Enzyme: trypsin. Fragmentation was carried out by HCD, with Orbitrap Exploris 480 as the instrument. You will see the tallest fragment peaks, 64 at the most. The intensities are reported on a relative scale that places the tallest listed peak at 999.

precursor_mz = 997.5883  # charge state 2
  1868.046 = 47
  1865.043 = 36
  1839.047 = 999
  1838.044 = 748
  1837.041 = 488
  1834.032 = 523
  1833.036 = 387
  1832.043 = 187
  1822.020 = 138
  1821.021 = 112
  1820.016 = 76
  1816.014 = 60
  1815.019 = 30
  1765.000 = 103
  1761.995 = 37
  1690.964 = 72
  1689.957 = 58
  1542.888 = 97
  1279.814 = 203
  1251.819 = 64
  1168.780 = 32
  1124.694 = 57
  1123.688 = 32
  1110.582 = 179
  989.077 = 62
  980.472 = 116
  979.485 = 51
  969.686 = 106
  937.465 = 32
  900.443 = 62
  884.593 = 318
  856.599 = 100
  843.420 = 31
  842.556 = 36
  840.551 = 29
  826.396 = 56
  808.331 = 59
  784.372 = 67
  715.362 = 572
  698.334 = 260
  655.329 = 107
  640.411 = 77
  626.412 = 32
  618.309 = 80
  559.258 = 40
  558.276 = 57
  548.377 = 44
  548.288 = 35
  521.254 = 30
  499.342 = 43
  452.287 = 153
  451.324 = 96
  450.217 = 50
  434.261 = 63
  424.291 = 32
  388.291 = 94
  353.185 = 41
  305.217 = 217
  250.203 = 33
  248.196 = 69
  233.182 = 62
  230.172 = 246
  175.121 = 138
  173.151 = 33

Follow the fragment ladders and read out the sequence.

The neutral mass is 1993.162 Da for the 2+ precursor at m/z 997.5883.

y series from the C-terminal end, starting value H2O + H+ (19.018):
y1 175.121: +156.103 = R
y ion 450.217: +275.096 = a gap, perhaps M(+15.99) + Q
y ion 521.254: +71.037 = A
y ion 618.309: +97.055 = P
y ion 715.362: +97.053 = P
y ion 843.420: +128.058 = Q
y ion 900.443: +57.023 = G
y ion 1110.582: +210.139 = a gap, perhaps L/I + P
y ion 1542.888: +432.306 = K(+304.21)
What remains between the final y ion and the whole peptide (MH+)? 451.28 = F with the terminal +304.21

b series (read from the N-terminus; start 1.007, a proton):
b1 452.287: +451.280 = F with the terminal +304.21
b2 884.593: +432.306 = K(+304.21)
b ion 1279.814: +395.221 = an unassigned stretch

Result: [TMTpro]-FK[TMTpro][gap 210.139]GQPPA[gap 275.096]R, incomplete where a mass is shown.

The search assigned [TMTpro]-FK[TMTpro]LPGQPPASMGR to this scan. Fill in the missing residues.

LP weighs 210.137, for the gap of 210.139.
SMG weighs 275.094, for the gap of 275.096.
Peptide mass: 1993.143 Da (calculated).

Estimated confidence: 0.99
Fragment assignments:
m/z 175.121: y1
m/z 450.217: y4
m/z 521.254: y5
m/z 618.309: y6
m/z 715.362: y7
m/z 843.420: y8
m/z 900.443: y9
m/z 1110.582: y11
m/z 1542.888: y12
m/z 452.287: b1
m/z 884.593: b2
m/z 1279.814: b6
m/z 640.411: b6^2+
m/z 698.334: y7-NH3
m/z 826.396: y8-NH3
m/z 979.485: y10-H2O
m/z 980.472: y10-NH3
m/z 424.291: a1
m/z 856.599: a2
m/z 969.686: a3
m/z 1251.819: a6
m/z 989.077: prec-NH3^2+
m/z 353.185: internal PPAS
m/z 548.288: internal PGQPPA
m/z 305.217: tag ion